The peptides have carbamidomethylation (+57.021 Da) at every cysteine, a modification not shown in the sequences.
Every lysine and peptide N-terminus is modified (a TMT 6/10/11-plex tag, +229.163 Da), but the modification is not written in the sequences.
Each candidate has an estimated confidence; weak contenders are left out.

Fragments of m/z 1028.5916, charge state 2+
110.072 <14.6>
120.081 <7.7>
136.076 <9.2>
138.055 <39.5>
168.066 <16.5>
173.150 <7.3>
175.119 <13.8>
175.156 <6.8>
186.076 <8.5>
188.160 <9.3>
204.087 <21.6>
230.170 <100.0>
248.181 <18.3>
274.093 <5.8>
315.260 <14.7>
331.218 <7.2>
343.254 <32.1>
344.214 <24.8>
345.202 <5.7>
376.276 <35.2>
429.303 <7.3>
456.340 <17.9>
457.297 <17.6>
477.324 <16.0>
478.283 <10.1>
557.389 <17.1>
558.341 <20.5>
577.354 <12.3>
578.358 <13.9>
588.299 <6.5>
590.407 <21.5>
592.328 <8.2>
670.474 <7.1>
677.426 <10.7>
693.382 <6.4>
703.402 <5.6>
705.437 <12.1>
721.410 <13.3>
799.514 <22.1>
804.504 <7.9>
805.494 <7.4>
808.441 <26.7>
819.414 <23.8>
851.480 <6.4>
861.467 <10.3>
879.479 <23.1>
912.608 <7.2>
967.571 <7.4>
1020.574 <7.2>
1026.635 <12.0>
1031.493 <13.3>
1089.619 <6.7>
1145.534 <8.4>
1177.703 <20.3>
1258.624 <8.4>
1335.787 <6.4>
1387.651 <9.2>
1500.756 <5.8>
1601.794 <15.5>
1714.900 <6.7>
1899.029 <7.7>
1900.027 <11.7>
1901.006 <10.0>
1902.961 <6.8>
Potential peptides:
1) NLTYSAPLYVDITK (secure)
Mods: only the fixed ones | Cleavages seen: 12 of 13 | Protein match: DNA-directed RNA polymerase II subunit RPB2 (POLR2B, P30876) | Taxon: Homo sapiens | Measured neutral mass: 2055.169 Da
Assigned peaks: imm. Y (136.076) | cleaved tag (230.170) | b(1) (344.214) | y(1) (376.276) | a(2) (429.303) | b(2) (457.297) | y(2) (477.324) | b(3) (558.341) | y(3) (590.407) | b(4)-18 (703.402) | y(4) (705.437) | b(4) (721.410) | y(5) (804.504) | b(5) (808.441) | a(6) (851.480) | b(6)-18 (861.467) | b(6) (879.479) | y(6) (967.571) | b(8) (1089.619) | y(8) (1177.703) | y(10) (1335.787)

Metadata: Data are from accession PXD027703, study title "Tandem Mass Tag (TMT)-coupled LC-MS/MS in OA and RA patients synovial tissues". The sample comes from Homo sapiens. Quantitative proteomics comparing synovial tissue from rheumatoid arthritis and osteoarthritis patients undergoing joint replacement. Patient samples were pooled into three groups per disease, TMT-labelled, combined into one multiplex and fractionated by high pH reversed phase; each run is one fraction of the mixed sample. The protease used was trypsin. Instrument and fragmentation method: Q Exactive, HCD.